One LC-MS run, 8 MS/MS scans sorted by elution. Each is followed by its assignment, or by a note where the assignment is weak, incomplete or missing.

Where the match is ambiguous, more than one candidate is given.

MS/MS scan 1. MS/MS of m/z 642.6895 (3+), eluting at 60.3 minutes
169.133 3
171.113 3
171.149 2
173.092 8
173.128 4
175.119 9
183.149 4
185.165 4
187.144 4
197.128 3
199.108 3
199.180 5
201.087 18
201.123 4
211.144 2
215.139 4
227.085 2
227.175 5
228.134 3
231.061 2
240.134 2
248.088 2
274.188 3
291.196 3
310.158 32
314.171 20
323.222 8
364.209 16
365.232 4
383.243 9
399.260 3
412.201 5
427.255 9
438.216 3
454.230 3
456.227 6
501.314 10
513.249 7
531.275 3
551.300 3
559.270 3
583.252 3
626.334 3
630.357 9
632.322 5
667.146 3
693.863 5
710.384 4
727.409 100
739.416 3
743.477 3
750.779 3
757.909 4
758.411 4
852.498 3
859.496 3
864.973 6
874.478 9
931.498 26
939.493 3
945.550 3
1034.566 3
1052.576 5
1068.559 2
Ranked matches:
#1 AELLITK[Biotin]GFPENIVR (confidence 0.90)
Formula: C88H144N22O24S; Cleavages seen: 11 of 14; Protein match: LD45860p (REG, Q9V3P3); Location: 20-34
Labelled peaks: 173.092 a2+, 175.119 y1+, 187.144 internal IT-CO, 197.128 internal IT-H2O, 199.180 internal LL-CO, 201.087 b2+, 215.139 internal IT, 227.175 internal LL, 228.134 internal NI, 274.188 y2+, 314.171 b3+, 364.209 y6++, 399.260 a4+, 412.201 internal K[Biotin]G, 427.255 b4+, 438.216 internal TK[Biotin]-H2O, 454.230 internal PENI, 456.227 internal TK[Biotin], 501.314 y4+, 513.249 internal TK[Biotin]G, 559.270 internal K[Biotin]GF, 626.334 internal ITK[Biotin]G, 630.357 y5+, 693.863 y10++, 710.384 y6-NH3+, 727.409 y6+, 874.478 y7+, 931.498 y8+, 1034.566 b8-H2O+, 1052.576 b8+

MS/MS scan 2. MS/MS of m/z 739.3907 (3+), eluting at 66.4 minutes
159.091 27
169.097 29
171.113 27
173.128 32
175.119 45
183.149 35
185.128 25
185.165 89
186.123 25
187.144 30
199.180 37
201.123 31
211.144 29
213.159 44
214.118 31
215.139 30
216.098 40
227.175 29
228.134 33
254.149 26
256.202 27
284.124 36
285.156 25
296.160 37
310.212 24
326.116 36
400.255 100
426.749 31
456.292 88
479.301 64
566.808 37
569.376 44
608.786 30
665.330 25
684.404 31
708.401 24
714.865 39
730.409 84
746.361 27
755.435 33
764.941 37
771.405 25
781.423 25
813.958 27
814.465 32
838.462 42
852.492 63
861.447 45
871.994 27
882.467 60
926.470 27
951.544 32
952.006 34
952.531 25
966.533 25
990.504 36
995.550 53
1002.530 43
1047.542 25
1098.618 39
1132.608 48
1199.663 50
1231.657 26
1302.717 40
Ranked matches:
#1 DGMNGIVTNLTFLVAEKYTK at M+2 (confidence 0.90)
Formula: C99H160N24O31S; Cleavages seen: 5 of 19; Protein match: Integrator complex subunit 3 (IntS3, Q7PLS8); Location: 95-114
Labelled peaks: 813.958 y14++, 814.465 y14++ M+1, 838.462 y7+, 951.544 y8+, 1098.618 y9+, 1199.663 y10+

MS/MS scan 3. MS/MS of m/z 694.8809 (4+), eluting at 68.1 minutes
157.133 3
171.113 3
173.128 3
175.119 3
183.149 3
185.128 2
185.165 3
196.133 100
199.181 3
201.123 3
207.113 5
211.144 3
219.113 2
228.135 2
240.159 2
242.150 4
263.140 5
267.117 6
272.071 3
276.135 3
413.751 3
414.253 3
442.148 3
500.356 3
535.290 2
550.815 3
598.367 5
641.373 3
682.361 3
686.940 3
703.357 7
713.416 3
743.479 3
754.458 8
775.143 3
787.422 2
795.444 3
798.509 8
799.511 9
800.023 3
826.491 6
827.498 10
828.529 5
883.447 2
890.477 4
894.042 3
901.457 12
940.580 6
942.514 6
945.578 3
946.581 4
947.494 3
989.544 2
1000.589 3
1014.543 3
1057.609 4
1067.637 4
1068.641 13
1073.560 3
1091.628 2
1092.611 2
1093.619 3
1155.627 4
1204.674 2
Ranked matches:
#1 RVNLTGIFQAAYTAGVVLPTPVATC[Carbamidomethyl]R at M+1 (confidence 0.90)
Formula: C124H203N35O35S; Cleavages seen: 7 of 25; Protein match: Glycylpeptide N-tetradecanoyltransferase (Nmt, O61613); Location: 246-271
Labelled peaks: 175.119 y1+, 550.815 b10++, 641.373 b6+, 703.357 y6+, 754.458 b7+, 883.447 y8-H2O+, 901.457 y8+, 1014.543 y9+

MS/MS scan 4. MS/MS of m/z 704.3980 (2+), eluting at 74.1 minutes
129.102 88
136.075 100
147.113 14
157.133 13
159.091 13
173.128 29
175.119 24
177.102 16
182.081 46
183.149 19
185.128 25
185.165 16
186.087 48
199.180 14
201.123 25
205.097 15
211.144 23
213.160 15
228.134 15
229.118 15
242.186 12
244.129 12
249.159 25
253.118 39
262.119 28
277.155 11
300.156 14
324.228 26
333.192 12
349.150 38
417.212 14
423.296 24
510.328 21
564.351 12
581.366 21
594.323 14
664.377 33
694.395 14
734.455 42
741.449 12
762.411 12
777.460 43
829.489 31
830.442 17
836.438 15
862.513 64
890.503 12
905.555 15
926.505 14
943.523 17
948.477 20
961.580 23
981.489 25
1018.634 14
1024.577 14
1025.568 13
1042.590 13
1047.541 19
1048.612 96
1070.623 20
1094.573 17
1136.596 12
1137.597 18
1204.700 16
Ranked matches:
#1 ANYLASPLLVIAY (confidence 0.99)
Formula: C68H106N14O18; Cleavages seen: 7 of 12; Peptide ends: one end was not made by the enzyme
Labelled peaks: 136.075 immonium Y, 182.081 y1+, 186.087 b2+, 253.118 y2+, 324.228 internal PLL, 349.150 b3+, 423.296 internal PLLV, 830.442 b8+, 926.505 b9-NH3+, 943.523 b9+, 1024.577 b10-H2O+, 1025.568 b10-NH3+, 1042.590 b10+, 1204.700 y11-H2O+

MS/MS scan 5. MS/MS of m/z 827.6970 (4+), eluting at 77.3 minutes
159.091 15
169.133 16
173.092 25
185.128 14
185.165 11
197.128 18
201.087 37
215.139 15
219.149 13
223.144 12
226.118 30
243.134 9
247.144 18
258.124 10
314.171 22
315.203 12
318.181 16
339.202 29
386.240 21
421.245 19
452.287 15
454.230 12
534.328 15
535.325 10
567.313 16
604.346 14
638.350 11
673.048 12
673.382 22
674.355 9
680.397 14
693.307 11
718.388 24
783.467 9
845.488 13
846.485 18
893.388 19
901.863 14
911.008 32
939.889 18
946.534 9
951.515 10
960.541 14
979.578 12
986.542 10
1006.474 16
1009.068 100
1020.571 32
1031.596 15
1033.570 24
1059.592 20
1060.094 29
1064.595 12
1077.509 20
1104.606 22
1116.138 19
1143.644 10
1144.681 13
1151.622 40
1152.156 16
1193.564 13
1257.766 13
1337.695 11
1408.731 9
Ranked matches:
#1 AELATDEYLALTPVMEGFVILK[Carbamidomethyl]KNPNFVK (confidence 0.85)
Formula: C153H243N35O44S; Cleavages seen: 17 of 28; Protein match: 26S proteasome non-ATPase regulatory subunit 2 (Rpn1, Q9VW54); Location: 891-919
Labelled peaks: 173.092 a2+, 185.128 internal LA, 197.128 y3++, 201.087 b2+, 215.139 internal LT, 219.149 internal FV-CO, 243.134 internal EL, 247.144 internal FV, 314.171 b3+, 604.346 y5+, 673.048 y17+++, 673.382 y17+++ M+1, 718.388 y6+, 845.488 y14++, 846.485 y7+, 893.388 b8+, 911.008 y15++, 960.541 y16++, 1006.474 b9+, 1009.068 y17++, 1031.596 y8+, 1059.592 y18++, 1060.094 y18++ M+1, 1077.509 b10+, 1116.138 y19++, 1144.681 y9+, 1257.766 y10+

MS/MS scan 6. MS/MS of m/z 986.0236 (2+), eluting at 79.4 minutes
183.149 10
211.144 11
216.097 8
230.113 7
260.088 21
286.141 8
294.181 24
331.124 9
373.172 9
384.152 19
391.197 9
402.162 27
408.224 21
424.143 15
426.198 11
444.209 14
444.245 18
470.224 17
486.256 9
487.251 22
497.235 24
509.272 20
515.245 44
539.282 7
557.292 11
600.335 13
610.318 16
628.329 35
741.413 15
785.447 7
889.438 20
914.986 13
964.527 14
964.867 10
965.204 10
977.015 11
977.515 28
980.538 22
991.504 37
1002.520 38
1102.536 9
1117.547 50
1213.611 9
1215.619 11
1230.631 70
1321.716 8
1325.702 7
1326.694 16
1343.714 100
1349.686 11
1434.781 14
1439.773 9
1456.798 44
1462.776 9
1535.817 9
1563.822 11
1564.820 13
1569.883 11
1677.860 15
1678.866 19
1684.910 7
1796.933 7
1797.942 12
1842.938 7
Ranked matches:
#1 AASGDLIIIDLGSTLTNFK + a sodium ion in place of a proton (+21.982 Da) (site open) (confidence 0.90)
Labelled peaks: 216.097 internal TN, 230.113 b3+, 260.088 internal SGD, 286.141 internal GDL, 294.181 y2+, 331.124 internal ASGD, 373.172 internal SGDL, 384.152 b5-H2O+, 391.197 y3-NH3+, 402.162 b5+, 408.224 y3+, 487.251 a6+, 497.235 b6-H2O+, 509.272 y4+, 515.245 b6+, 600.335 a7+, 610.318 b7-H2O+, 628.329 b7+, 741.413 b8+, 785.447 y14++, 914.986 y17++, 977.015 precursor-H2O++, 977.515 precursor-NH3++, 980.538 y9+, 991.504 b10+, 1117.547 y10+, 1213.611 y11-NH3+, 1230.631 y11+, 1325.702 y12-H2O+, 1326.694 y12-NH3+, 1343.714 y12+, 1349.686 b14+, 1434.781 a15+, 1439.773 y13-NH3+, 1456.798 y13+, 1462.776 b15+, 1535.817 a16+, 1563.822 b16+, 1564.820 b16+ M+1, 1569.883 y14+, 1677.860 b17+, 1678.866 b17+ M+1, 1684.910 y15+

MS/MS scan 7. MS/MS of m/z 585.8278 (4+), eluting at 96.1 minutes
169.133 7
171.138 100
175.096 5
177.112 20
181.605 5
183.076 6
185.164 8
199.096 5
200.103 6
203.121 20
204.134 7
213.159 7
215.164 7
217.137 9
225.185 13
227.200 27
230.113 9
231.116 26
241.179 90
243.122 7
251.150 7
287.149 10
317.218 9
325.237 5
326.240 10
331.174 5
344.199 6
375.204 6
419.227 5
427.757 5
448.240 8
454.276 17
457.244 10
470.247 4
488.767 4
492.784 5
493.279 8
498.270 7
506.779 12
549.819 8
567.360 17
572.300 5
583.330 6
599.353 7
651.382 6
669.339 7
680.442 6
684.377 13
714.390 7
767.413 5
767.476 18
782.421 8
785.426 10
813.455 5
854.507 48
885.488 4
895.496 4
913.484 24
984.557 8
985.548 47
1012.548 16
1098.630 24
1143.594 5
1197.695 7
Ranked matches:
#1 AQNRLTTQVMVIMSSILHLGK (confidence 0.75)
Labelled peaks: 183.076 b2-NH3+, 185.164 internal VI-CO, 200.103 b2+, 203.121 internal VM-CO, 204.134 y2+, 213.159 internal VI, 230.113 internal TQ, 231.116 internal VM, 251.150 internal LH, 317.218 y3+, 344.199 internal MVI, 427.757 y8++, 448.240 b8-H2O++, 454.276 y4+, 457.244 b8++, 470.247 b4+, 493.279 y9++, 498.270 b9-NH3++, 506.779 b9++, 549.819 y10++, 567.360 y5+, 572.300 b10++, 583.330 b5+, 599.353 y11++, 680.442 y6+, 684.377 b6+, 767.413 b7-H2O+, 767.476 y7+, 785.426 b7+, 854.507 y8+, 885.488 a8+, 913.484 b8+, 984.557 a9+, 985.548 y9+, 1012.548 b9+, 1098.630 y10+, 1143.594 b10+, 1197.695 y11+

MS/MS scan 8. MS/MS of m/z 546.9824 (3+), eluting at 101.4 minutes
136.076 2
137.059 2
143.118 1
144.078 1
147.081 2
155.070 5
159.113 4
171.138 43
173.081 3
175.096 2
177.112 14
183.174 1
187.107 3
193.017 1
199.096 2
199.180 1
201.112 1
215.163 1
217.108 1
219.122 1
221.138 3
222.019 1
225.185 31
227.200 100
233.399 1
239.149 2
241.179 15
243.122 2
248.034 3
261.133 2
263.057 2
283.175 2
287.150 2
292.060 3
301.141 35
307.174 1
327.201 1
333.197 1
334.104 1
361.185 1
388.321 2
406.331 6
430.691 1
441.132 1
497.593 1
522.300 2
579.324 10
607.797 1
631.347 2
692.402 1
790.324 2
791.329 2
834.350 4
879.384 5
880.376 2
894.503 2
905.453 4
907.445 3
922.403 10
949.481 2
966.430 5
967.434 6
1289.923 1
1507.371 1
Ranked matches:
#1 SVMLSLLTTLGFLSR at M+1 (confidence 0.75)
Labelled peaks: 159.113 a2+, 187.107 b2+, 522.300 y4+, 579.324 y5+, 631.347 b6+, 692.402 y6+, 894.503 y8+

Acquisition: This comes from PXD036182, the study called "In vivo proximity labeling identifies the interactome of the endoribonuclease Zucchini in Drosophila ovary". The sample comes from Drosophila melanogaster. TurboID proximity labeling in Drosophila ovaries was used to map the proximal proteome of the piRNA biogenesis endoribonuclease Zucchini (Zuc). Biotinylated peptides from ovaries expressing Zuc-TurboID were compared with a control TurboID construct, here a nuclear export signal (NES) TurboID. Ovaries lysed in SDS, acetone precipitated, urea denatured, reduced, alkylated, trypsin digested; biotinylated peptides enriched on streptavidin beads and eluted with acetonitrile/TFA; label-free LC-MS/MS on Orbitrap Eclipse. Sample conditions: material: ovary; genotype: transgenic Zucchini-TurboID; treatment: bait: Zucchini-TurboID; extract: streptavidin-enriched biotinylated peptides. Protease for the digest: trypsin. Note that the data were acquired on Orbitrap Eclipse with HCD fragmentation.